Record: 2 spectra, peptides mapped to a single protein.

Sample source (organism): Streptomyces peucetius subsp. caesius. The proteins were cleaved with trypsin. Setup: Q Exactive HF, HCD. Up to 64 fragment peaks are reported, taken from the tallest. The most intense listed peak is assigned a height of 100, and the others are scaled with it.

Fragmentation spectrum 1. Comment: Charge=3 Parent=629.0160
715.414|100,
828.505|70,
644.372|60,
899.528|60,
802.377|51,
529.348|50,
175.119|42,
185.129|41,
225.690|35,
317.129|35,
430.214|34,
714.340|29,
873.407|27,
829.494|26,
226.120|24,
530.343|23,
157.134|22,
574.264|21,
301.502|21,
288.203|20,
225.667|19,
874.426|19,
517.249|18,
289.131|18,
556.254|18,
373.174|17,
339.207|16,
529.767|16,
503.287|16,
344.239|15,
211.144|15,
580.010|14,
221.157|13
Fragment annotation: 715.414 (y6), 828.505 (y7), 644.372 (y5), 899.528 (y8), 802.377 (b7), 529.348 (y4), 175.119 (y1), 185.129 (int AI), 317.129 (b2), 430.214 (b3), 873.407 (b8), 157.134 (int AI-CO), 574.264 (b5), 288.203 (y2), 517.249 (b4), 289.131 (a2), 556.254 (b5-H2O), 373.174 (int SGLD)
Suggested sequence: [+57.0215]-VC[+57.0215]LSGLDAIALADQLIR [highly likely, 90%]

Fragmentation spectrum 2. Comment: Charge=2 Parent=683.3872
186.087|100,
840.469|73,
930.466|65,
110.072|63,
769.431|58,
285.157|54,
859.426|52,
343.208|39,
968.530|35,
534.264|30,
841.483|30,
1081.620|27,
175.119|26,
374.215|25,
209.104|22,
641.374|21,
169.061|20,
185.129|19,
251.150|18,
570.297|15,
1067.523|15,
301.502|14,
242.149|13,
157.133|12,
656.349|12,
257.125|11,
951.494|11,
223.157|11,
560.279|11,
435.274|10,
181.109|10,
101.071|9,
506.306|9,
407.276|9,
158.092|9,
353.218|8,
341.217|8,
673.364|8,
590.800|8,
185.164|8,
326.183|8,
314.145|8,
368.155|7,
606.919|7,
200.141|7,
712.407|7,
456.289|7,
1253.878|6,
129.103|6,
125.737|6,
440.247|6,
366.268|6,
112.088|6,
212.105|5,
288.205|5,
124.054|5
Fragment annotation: 186.087 (b2), 840.469 (y9), 769.431 (y8), 285.157 (b3), 343.208 (y3), 968.530 (y10), 1081.620 (y11), 175.119 (y1), 641.374 (y6), 169.061 (b2-NH3), 242.149 (int LQ), 257.125 (int QAG), 951.494 (y10-NH3), 101.071 (imm. Q), 158.092 (a2), 341.217 (int QVL), 326.183 (y3-NH3), 314.145 (int GAGQ), 712.407 (y7), 456.289 (y4), 112.088 (imm. R-NH3)
Suggested sequence: GQVLQAGAGQIPAR [almost certain, 99%]

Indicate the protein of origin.
Probable acetyl-CoA acetyltransferase (OGH68_25190, A0ABY6IBR1).

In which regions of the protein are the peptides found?
GQVLQAGAGQIPAR (59-72), VCLSGLDAIALADQLIR (92-108).

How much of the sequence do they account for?
Together they cover 31 out of 400 residues (8%).